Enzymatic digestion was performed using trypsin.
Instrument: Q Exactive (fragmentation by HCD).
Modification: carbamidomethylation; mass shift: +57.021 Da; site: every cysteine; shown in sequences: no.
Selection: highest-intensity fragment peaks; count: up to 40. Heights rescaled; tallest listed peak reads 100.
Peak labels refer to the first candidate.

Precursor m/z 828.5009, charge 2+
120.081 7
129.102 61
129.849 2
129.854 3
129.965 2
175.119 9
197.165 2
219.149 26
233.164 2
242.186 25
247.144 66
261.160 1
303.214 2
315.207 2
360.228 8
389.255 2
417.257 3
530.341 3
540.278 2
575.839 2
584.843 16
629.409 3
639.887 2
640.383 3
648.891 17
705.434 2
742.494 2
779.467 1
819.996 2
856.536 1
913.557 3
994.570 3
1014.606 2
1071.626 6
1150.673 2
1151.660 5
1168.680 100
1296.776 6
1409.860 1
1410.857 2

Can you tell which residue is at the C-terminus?
R, that is, arginine.

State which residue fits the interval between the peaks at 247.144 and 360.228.
The residue mass of leucine or isoleucine (L/I) is 113.084, which matches the gap of 113.084.

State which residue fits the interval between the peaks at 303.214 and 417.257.
They sit 114.043 apart, and that matches asparagine (N) (residue mass 114.043).

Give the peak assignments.
120.081 → imm(F)
175.119 → y1
219.149 → a2
233.164 → int. FI-28
242.186 → int. IK
247.144 → b2
261.160 → int. FI
303.214 → y2
360.228 → b3
389.255 → int. FIK
417.257 → y3
530.341 → y4
540.278 → int. PGTGNI
575.839 → y11-18^2
584.843 → y11^2
629.409 → y5
639.887 → y12-18^2
640.383 → y12-17^2
648.891 → y12^2
705.434 → y13^2
742.494 → y6
819.996 → precursor-17^2
856.536 → y7
913.557 → y8
1014.606 → y9
1071.626 → y10
1150.673 → y11-18
1151.660 → y11-17
1168.680 → y11
1296.776 → y12
1409.860 → y13
1410.857 → y13 isotope

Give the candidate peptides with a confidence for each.
  VFIKPGTGNIVINKR (0.99)

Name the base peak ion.
m/z 1168.680 corresponds to y11, i.e. the last 11 residues (PGTGNIVINKR), charge 1+.

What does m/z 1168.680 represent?
The peak at m/z 1168.680 comes from y11, that is, the last 11 residues (PGTGNIVINKR), charge 1+.

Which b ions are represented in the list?
b2 and b3.